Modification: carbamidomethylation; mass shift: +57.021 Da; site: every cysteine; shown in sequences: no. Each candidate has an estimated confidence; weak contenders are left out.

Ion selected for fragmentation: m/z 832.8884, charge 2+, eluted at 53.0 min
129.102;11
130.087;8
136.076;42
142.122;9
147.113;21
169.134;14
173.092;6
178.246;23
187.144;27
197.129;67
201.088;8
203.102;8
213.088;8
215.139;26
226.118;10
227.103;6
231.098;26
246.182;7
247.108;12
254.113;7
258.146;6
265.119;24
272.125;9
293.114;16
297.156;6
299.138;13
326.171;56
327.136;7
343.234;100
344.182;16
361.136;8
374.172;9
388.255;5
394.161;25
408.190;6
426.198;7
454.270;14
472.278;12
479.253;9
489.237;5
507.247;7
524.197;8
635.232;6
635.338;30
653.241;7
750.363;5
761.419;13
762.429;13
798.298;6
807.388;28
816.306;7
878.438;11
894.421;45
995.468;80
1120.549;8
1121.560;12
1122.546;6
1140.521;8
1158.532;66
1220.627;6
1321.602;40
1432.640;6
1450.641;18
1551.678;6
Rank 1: ITEYYTSGDYEPVK (prob. 99%)
Elemental formula: C76H109N15O27
Mass error: +0.3 ppm
Matched intensity: 80%
Cleavages seen: 13 of 13
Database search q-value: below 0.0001
Species: Moorella thermoacetica
Residues the ladder does not order: none
Ions assigned:
- y1-H2O, 129.102
- y1-NH3, 130.087
- immonium Y, 136.076
- y1, 147.113
- a2, 187.144
- b2-H2O, 197.129
- internal-TE-CO, 203.102
- internal-TE-H2O, 213.088
- b2, 215.139
- internal-EP, 227.103
- internal-TE, 231.098
- y2, 246.182
- internal-YT-H2O, 247.108
- internal-YT, 265.119
- internal-EY, 293.114
- internal-YY-CO, 299.138
- b3-H2O, 326.171
- internal-YY, 327.136
- y3, 343.234
- b3, 344.182
- internal-TSGD, 361.136
- internal-TEY, 394.161
- y4-H2O, 454.270
- y4, 472.278
- a4, 479.253
- b4-H2O, 489.237
- b4, 507.247
- y5, 635.338
- y6, 750.363
- y7, 807.388
- y8, 894.421
- y9, 995.468
- y10-H2O, 1140.521
- y10, 1158.532
- y11, 1321.602
- y12-H2O, 1432.640
- y12, 1450.641
- y13, 1551.678

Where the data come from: Material from Moorella thermoacetica ATCC 39073 was analysed. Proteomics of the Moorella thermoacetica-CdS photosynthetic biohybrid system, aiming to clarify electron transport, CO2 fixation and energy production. Experimental condition: strain: ATCC 39073. The peptides come from proteins digested with trypsin. Spectra from Orbitrap Fusion Lumos, fragmentation method HCD.